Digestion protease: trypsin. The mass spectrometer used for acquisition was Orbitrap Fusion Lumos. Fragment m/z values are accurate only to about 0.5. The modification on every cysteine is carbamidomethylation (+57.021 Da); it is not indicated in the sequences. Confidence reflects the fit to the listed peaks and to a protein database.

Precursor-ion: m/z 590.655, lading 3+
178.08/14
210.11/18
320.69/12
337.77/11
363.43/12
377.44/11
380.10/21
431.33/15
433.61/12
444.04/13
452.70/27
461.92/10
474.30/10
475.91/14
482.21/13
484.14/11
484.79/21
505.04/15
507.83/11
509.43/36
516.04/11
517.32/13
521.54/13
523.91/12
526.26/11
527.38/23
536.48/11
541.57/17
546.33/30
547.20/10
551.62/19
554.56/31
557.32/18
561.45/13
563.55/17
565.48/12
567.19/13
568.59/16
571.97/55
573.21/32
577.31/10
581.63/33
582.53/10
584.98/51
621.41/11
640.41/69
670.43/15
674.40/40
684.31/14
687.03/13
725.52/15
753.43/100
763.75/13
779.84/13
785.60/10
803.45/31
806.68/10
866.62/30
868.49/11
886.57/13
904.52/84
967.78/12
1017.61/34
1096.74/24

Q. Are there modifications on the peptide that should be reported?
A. No, none.

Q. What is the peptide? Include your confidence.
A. SRGPELIITEKDNAAR, probability 99%

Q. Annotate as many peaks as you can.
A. {"320.69": "b6++", "337.77": "y6++", "377.44": "b7++", "431.33": "y4", "509.43": "y9++", "527.38": "b5", "546.33": "y5", "547.20": "y5 M+1", "584.98": "precursor-H2O+++", "640.41": "b6", "670.43": "b12++", "674.40": "y6", "687.03": "y12++", "725.52": "a7", "753.43": "b7", "803.45": "y7", "866.62": "b8", "904.52": "y8", "1017.61": "y9", "1096.74": "b10"}

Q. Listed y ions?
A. y4, y5, y6, y7, y8, y9 and y12.

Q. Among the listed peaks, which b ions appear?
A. b5, b6, b7, b8, b10 and b12.